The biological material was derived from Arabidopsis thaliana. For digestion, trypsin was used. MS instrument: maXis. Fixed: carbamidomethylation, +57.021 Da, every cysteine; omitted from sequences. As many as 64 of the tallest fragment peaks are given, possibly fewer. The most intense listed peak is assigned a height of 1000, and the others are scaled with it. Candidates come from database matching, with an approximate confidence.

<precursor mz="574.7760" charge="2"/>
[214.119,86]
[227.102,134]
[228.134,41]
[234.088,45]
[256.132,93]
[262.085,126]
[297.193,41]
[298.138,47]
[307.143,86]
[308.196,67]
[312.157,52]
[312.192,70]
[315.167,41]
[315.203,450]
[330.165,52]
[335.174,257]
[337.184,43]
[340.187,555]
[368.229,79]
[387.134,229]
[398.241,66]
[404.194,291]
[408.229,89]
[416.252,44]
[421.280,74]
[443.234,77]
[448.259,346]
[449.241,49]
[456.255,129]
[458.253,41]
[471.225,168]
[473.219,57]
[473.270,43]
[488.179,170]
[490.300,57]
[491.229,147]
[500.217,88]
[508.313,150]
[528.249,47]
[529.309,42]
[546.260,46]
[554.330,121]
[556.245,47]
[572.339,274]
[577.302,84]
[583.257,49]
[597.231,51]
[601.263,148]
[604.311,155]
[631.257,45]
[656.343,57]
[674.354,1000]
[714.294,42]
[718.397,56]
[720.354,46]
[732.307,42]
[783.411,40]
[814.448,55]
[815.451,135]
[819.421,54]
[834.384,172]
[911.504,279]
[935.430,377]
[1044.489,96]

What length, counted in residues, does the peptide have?
The peptide has 10 residues.

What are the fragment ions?
335.174 -> y3; 448.259 -> y4; 577.302 -> y5; 674.354 -> y6; 834.384 -> y7; 935.430 -> y8; 214.119 -> b2; 315.167 -> b3; 656.343 -> y6-H2O; 298.138 -> b3-NH3; 340.187 -> internal PEL; 387.134 -> internal CPE; 471.225 -> internal PELM; 488.179 -> internal TCPE; 500.217 -> internal CPEL; 528.249 -> internal PELMG

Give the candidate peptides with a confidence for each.
NVTCPELMGK - secure

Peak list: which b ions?
b2 and b3.

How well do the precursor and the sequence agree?
The theoretical m/z is 574.7756, which gives an error of +0.8 ppm.

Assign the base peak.
m/z 674.354: y6, the last 6 residues (PELMGK), charge 1+.